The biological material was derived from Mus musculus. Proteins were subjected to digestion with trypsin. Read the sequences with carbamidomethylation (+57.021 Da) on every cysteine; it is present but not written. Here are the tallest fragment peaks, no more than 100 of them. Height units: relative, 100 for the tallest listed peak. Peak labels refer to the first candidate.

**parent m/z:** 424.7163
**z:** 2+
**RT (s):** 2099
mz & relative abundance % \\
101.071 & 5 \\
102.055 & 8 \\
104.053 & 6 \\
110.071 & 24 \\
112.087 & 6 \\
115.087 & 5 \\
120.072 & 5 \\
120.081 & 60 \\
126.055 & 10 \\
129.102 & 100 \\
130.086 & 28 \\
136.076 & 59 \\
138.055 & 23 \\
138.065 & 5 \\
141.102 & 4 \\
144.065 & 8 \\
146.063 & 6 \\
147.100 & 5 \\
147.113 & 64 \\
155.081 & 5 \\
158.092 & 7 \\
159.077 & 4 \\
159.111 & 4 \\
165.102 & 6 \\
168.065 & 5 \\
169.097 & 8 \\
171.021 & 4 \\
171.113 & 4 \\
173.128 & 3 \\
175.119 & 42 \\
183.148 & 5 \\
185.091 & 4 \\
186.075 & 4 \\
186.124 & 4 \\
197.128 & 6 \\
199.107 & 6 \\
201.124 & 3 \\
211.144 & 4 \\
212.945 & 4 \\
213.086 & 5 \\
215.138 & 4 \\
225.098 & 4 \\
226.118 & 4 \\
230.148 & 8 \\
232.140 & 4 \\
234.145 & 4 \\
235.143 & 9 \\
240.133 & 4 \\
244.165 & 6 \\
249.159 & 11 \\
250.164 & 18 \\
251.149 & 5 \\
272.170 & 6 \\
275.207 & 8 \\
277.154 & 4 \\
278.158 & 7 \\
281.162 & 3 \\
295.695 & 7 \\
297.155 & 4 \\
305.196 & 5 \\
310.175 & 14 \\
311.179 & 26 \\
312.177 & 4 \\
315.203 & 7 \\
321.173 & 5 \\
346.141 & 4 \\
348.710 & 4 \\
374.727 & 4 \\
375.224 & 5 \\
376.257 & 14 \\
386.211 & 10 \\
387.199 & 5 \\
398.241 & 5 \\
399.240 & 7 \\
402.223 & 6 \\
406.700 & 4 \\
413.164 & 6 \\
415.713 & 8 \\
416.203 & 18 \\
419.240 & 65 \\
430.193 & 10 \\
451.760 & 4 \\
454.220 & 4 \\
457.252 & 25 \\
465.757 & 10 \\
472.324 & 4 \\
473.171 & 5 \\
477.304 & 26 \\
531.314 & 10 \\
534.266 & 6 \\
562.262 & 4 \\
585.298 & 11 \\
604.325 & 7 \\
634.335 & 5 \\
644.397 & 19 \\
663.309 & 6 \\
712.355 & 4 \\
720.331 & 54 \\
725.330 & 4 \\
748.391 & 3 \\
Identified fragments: immonium E = 102.055, immonium R-NH3 = 112.087, immonium F = 120.081, y1-NH3 = 158.092, b2-NH3 = 169.097, y1 = 175.119, b2 = 186.124, b3-H2O = 297.155, b4-NH3 = 413.164, precursor-H2O++ = 415.713, precursor-NH3++ = 416.203, y3 = 419.240, b4 = 430.193, y4 = 534.266, y5 = 663.309, y6 = 720.331
Assignment: KGEDPFR (firm, 99%)
Modifications: none
Mass error: -0.9 ppm
Matched intensity: 28%
Bond coverage: 5 of 6
Protein: AMP deaminase 1 (Ampd1, Q3V1D3)
Protein positions: 188-194
Species: Mus musculus
Observed mass: 847.418 Da